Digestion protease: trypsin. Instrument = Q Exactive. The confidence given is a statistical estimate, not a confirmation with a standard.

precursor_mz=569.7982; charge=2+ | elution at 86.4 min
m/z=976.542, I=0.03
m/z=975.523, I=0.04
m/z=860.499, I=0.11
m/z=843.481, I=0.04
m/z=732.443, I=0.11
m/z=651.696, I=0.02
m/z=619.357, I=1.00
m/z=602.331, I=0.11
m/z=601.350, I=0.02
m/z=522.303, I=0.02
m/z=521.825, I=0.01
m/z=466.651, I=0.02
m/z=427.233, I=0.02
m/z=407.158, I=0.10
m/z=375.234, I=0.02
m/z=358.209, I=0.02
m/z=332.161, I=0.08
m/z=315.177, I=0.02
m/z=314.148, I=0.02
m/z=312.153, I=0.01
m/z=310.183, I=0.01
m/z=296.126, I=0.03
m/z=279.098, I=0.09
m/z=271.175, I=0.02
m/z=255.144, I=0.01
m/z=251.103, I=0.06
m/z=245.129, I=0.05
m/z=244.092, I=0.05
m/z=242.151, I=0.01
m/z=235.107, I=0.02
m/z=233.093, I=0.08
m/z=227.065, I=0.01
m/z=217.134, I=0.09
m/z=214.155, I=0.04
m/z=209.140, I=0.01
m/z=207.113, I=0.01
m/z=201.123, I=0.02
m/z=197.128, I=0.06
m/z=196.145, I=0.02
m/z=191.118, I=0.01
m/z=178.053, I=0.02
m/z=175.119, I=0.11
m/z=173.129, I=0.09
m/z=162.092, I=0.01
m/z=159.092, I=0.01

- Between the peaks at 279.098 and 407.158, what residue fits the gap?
  Measured gap 128.060 versus residue mass 128.059: a match to glutamine (Q).

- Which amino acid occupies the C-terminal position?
  R = arginine.

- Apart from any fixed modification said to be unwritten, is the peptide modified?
  Negative.

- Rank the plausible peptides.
  YDQLPFSIR - 0.99

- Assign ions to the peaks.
  internal SI-CO at 173.129, y1 at 175.119, internal SI at 201.123, internal FS-CO at 207.113, internal QL-CO at 214.155, internal PF-CO at 217.134, internal FS at 235.107, internal QL at 242.151, internal DQ at 244.092, internal PF at 245.129, a2 at 251.103, y2-NH3 at 271.175, b2 at 279.098, y5²⁺ at 310.183, internal PFS-H2O at 314.148, internal PFS at 332.161, y3-NH3 at 358.209, y3 at 375.234, b3 at 407.158, y4 at 522.303, y5-H2O at 601.350, y5-NH3 at 602.331, y5 at 619.357, y6 at 732.443, y7-NH3 at 843.481, y7 at 860.499, y8 at 975.523

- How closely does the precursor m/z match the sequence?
  The error is 0.0 ppm, given a calculated m/z of 569.7982.

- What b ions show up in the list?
  b2 and b3.

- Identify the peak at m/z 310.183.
  What appears at m/z 310.183 is y5²⁺, namely the last 5 residues (PFSIR), charge 2+.

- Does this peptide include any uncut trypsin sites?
  Missed cleavages: none.